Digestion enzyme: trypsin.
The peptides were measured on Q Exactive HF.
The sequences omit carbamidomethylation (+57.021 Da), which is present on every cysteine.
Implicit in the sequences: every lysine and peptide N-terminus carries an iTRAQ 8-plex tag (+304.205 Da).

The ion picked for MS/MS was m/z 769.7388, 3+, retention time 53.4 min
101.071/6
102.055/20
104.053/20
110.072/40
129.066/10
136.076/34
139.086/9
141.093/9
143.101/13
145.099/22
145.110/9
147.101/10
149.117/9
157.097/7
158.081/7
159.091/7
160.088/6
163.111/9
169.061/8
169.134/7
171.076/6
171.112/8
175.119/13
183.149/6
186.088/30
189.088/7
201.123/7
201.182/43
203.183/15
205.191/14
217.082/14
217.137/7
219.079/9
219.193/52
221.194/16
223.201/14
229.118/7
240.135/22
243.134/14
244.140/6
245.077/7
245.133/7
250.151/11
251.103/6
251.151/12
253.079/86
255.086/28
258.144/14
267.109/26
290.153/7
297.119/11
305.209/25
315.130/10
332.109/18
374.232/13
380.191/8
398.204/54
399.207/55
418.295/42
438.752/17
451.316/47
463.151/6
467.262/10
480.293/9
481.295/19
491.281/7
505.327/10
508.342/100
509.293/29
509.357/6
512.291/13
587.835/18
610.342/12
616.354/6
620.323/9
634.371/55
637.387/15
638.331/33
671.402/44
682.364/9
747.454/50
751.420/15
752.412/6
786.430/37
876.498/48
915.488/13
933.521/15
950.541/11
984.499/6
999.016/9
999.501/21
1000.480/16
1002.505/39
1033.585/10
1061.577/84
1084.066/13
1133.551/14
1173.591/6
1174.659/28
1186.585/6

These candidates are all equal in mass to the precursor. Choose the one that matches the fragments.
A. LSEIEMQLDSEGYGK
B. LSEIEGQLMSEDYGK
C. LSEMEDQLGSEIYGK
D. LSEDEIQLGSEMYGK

B, i.e. LSEIEGQLMSEDYGK.

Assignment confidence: 99%
Assignments:
451.32: y1+
508.34: y2+
671.40: y3+
786.43: y4+
1002.51: y6+
1133.55: y7+
418.30: b1+
505.33: b2+
634.37: b3+
747.45: b4+
876.50: b5+
933.52: b6+
1061.58: b7+
1174.66: b8+
984.50: y6-H2O+
616.35: b3-H2O+
1033.59: a7+
297.12: EGQ-H2O internal
315.13: EGQ internal
332.11: SED internal
463.15: MSED internal
101.07: imm. Q
102.06: imm. E
104.05: imm. M
136.08: imm. Y